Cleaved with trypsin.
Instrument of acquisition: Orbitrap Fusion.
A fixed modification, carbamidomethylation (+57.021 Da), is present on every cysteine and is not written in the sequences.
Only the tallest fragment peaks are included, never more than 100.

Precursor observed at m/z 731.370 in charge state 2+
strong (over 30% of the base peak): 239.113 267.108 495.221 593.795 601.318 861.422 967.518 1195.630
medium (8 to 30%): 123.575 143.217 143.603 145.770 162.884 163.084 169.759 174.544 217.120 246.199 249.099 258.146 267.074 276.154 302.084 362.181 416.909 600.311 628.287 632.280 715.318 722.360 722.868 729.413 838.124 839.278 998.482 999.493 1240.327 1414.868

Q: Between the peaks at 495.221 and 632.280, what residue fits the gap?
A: They sit 137.059 apart, and that matches histidine (H) (residue mass 137.059).

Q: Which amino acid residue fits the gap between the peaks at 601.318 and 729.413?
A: Difference 128.095, in line with lysine (K) (residue mass 128.095).

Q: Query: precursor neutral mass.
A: Evaluating 2 × (m/z − 1.00728) gives 1460.725 Da.

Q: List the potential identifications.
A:
1. HEIDHTKPEVEK - 0.99

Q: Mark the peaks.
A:
601.318 y_5
267.108 b_2
967.518 y_8
1195.630 y_10
593.795 b_10²⁺
495.221 b_4
861.422 b_7
239.113 a_2
249.099 b_2-H2O
276.154 y_2
362.181 b_3-H2O
722.868 precursor-H2O²⁺ iso1
729.413 y_6
632.280 b_5
722.360 precursor-H2O²⁺
258.146 y_2-H2O
715.318 b_6-H2O

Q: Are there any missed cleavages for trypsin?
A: There are none.

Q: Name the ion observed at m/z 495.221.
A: m/z 495.221: b_4, the first 4 residues (HEID), charge 1+.

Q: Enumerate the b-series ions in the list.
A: b2, b4, b5, b7 and b10.

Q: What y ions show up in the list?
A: y2, y5, y6, y8 and y10.